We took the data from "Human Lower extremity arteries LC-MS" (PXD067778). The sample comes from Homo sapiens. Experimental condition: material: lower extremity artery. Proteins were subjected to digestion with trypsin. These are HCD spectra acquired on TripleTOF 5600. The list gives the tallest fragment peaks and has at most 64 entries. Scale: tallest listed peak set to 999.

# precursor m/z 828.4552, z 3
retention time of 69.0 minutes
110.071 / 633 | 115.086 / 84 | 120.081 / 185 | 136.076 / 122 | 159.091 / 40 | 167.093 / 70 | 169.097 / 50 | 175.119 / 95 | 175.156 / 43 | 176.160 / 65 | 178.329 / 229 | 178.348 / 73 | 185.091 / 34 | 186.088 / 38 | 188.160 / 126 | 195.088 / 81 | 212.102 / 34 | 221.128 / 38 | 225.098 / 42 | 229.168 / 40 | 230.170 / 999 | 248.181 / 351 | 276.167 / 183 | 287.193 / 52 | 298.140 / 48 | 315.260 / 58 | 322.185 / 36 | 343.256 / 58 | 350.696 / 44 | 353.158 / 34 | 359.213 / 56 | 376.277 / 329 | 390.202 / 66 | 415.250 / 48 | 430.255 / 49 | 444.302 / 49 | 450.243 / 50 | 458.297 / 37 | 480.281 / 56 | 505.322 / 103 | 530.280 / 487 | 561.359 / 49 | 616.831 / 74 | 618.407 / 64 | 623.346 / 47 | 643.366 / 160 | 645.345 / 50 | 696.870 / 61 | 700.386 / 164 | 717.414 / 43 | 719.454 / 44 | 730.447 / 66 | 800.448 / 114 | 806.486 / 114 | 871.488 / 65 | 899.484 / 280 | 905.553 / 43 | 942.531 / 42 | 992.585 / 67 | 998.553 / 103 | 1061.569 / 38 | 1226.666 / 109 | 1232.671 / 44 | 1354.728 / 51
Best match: (+229.16)-GQDLGQAVLDAGHSVSTLEK(+229.16)
Chance of being right: 0.99
Monoisotopic mass: 2482.3433 Da
Intensity explained: 55%
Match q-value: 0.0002
Organism: Homo sapiens
Precursor neutral mass: 2482.344 Da
Explained peaks:
110.071: immonium H
230.170: cleaved tag
287.193: b1
353.158: internal AGHS
376.277: y1
415.250: b2
505.322: y2
530.280: b3
618.407: y3
643.366: b4
700.386: b5
719.454: y4
806.486: y5
871.488: a7
899.484: b7
905.553: y6
992.585: y7
998.553: b8
1226.666: b10
1354.728: b12